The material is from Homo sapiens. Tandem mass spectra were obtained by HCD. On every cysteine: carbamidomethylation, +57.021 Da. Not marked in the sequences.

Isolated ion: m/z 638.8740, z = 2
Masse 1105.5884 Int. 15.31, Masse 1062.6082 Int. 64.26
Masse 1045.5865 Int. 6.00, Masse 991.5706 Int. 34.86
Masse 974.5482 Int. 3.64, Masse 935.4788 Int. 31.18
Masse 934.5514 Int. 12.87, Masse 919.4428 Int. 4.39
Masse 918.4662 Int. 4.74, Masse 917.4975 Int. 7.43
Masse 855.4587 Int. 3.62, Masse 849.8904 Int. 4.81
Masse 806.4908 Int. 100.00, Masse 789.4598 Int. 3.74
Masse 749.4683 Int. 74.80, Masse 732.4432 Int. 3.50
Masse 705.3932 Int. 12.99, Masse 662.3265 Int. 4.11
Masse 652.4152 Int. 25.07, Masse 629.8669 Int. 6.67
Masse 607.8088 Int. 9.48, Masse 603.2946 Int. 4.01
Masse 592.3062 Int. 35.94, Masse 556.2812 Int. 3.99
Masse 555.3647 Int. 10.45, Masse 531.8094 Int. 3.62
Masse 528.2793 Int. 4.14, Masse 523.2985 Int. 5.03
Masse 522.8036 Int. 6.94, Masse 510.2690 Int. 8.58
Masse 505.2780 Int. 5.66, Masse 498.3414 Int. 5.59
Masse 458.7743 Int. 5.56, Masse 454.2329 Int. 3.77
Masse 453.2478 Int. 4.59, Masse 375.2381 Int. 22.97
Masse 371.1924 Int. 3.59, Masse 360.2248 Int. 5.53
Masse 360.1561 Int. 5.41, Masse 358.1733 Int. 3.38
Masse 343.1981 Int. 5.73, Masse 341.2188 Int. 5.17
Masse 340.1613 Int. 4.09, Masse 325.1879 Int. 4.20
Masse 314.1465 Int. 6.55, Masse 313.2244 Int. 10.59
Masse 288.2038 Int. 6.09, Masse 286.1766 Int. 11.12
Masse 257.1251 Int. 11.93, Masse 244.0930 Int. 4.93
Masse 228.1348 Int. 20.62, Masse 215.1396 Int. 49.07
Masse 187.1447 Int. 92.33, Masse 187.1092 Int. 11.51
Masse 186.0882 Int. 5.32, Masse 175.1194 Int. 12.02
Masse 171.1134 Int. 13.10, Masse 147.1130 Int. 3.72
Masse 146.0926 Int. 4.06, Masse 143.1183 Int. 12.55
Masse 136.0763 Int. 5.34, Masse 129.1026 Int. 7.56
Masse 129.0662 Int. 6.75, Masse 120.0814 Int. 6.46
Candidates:
- TIAGQGPPGPILR (prob. 0.99)
Mods: none
Chemical formula: C57H97N17O16
Precursor error: +2.8 ppm
Intensity explained: 69%
Neutral mass: 1275.733 Da
Residues the ladder does not order: T1-I2, P10-I11
Annotation:
y8+	806.4908
a2+	187.1447
y7+	749.4683
y11+	1062.6082
b2+	215.1396
y10+	991.5706
y6+	652.4152
y7++	375.2381
y9+	934.5514
y1+	175.1194
int(AGQ)	257.1251
b3+	286.1766
y5+	555.3647
b6-H2O+	510.2690
int(AG)	129.0662
precursor-H2O++	629.8669
int(AGQG)	314.1465
y2+	288.2038
y11-NH3+	1045.5865
b4+	343.1981
y4+	498.3414
int(GQ)	186.0882
y11-NH3++	523.2985
b5-H2O+	453.2478
b4-H2O+	325.1879
b6+	528.2793
int(GQGP)	340.1613
b5-NH3+	454.2329
y8-NH3+	789.4598
y10-NH3+	974.5482
y11++	531.8094
y7-NH3+	732.4432